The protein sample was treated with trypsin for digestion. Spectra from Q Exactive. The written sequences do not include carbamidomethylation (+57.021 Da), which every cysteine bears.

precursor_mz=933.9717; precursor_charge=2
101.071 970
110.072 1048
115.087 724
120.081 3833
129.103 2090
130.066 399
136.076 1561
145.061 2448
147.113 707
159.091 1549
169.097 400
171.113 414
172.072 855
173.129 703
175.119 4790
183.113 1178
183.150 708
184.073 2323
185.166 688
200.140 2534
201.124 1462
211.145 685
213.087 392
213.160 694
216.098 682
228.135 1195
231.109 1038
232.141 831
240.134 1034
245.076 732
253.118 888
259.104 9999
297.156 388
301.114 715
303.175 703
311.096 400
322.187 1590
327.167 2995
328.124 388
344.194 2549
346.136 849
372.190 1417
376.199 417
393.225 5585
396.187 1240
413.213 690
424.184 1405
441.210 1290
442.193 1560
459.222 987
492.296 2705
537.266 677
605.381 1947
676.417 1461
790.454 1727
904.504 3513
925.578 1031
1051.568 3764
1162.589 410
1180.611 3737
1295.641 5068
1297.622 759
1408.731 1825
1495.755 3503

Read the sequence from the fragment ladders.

The uncharged mass of the precursor at m/z 933.9717 (2+) is 1865.929 Da.

The y series goes from the C-terminus, and its starting value is water plus a proton (19.018):
y1 175.119: +156.101 = R
y2 322.187: +147.068 = F
y3 393.225: +71.038 = A
y4 492.296: +99.071 = V
y5 605.381: +113.085 = L/I
y6 676.417: +71.036 = A
y7 790.454: +114.037 = N
y8 904.504: +114.050 = N
y9 1051.568: +147.064 = F
y10 1180.611: +129.043 = E
y11 1295.641: +115.030 = D
y12 1408.731: +113.090 = L/I
y13 1495.755: +87.024 = S
Step from the last y ion to MH+: 371.18 = unidentified residues

The b ions, taken from the N-terminus, build up from a proton (1.007):
b2 145.061: +144.054 = maybe G + S; order not shown
b3 259.104: +114.043 = N
b4 372.190: +113.086 = L/I
b5 459.222: +87.032 = S

That gives <gap 144.054>NLSLDEFNNALVAFR; these steps do not settle the rest. Any L could be I.

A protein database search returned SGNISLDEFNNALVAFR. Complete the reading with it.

SG accounts for the 144.054 gap (calc. 144.053).
Total: 1865.927 Da calculated, 1865.929 Da from the precursor.

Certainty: 99%
Assignments:
ion	m/z
b3	259.10
y3	393.23
y11	1295.64
y1	175.12
immonium F	120.08
y9	1051.57
y10	1180.61
y8	904.50
y13	1495.76
y4	492.30
a4	344.19
int NI-CO	200.14
b2	145.06
y5	605.38
y12	1408.73
y7	790.45
y2	322.19
b5-NH3	442.19
int IS	201.12
y6	676.42
b4	372.19
b5-H2O	441.21
int NI	228.14
int IS-H2O	183.11
a3	231.11
b5	459.22
int GN	172.07
int DE	245.08
int IS-CO	173.13
int LV	213.16
int NNAL	413.21
int LV-CO	185.17
y3-NH3	376.20
int VA	171.11
y10-H2O	1162.59